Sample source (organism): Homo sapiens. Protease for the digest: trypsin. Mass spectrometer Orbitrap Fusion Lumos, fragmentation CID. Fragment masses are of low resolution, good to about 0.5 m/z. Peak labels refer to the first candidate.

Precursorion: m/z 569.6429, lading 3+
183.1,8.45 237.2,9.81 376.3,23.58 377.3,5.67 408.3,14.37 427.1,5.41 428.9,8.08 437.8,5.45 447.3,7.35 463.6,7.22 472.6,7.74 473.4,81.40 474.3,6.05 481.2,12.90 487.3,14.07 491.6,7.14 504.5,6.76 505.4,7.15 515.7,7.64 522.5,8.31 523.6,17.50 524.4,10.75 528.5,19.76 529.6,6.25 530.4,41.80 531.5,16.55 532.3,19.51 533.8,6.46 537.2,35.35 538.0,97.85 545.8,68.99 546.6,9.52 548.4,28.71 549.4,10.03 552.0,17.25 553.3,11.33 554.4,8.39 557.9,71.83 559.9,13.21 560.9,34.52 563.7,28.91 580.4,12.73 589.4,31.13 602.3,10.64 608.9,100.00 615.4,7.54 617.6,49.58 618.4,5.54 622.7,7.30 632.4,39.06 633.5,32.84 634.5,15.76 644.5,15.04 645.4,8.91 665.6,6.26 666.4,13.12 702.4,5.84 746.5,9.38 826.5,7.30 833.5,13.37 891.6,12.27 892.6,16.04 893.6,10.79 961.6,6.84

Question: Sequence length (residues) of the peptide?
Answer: Length: 12 residues.

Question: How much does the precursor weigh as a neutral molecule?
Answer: Using (m/z − 1.00728) × 3, the mass is 1705.907 Da.

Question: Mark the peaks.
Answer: 608.9: b(10)-H2O 2+, 473.4: y(2), 545.8: b(8) 2+, 617.6: y(4) or b(10) 2+, 530.4: y(3), 589.4: b(9) 2+, 563.7: p-H2O 3+, 376.3: y(1), 528.5: b(3), 531.5: y(3) 13C, 408.3: b(6)-H2O 2+, 833.5: b(6), 666.4: b(11) 2+ or y(11)-H2O 2+, 481.2: b(7) 2+, 580.4: b(9)-H2O 2+, 237.2: y(2) 2+, 746.5: y(5), 428.9: y(6)-H2O 2+, 615.4: b(4), 961.6: b(7), 529.6: b(3) 13C, 474.3: y(2) 13C, 702.4: b(5), 377.3: y(1) 13C, 437.8: y(6) 2+

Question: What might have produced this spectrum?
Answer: {"(tmt)-QGISSMQESGPK(tmt)": "99%"}

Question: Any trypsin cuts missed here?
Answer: No.

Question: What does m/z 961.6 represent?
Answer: That's b(7) at m/z 961.6, in other words the first 7 residues (QGISSMQ), charge 1+.

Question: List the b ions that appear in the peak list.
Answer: b3, b4, b5, b6, b7, b8 and b9.

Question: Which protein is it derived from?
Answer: Transcription initiation factor IIE subunit beta (GTF2E2, P29084), residues 240 to 251.